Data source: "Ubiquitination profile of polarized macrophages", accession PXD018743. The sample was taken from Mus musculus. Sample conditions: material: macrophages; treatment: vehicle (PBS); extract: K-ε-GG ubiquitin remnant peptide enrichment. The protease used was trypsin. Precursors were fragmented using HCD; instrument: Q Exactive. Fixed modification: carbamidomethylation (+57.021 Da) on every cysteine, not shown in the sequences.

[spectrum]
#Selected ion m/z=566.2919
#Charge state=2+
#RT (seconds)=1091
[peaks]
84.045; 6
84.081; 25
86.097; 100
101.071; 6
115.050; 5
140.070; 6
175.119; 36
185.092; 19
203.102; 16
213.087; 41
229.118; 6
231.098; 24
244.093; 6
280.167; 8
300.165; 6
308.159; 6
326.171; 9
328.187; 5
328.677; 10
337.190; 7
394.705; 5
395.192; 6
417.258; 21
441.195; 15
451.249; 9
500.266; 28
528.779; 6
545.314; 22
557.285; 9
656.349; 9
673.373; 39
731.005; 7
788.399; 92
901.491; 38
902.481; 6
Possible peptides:
#1 ETLDQQK[GG]R (99%)
Modifications: a diglycine remnant of ubiquitin on K7; Monoisotopic mass: 1130.5680 Da; Precursor error: +1.1 ppm; Matched intensity: 80%; Bond coverage: 6 of 7; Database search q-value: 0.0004; Species: Mus musculus; Measured neutral mass: 1130.569 Da
Peak assignments: 86.097 imm. L/I, 788.399 y5, 213.087 b2-H2O, 673.373 y4, 901.491 y6, 175.119 y1, 231.098 b2, 545.314 y3, 417.258 y2, 203.102 a2, 441.195 b4-H2O, 328.677 y4-NH3 2+, 451.249 y6 2+, 326.171 b3-H2O, 656.349 y4-NH3, 557.285 precursor-H2O 2+, 337.190 y4 2+, 101.071 imm. Q, 229.118 LD internal, 244.093 DQ internal, 84.045 imm. E-H2O, 394.705 y5 2+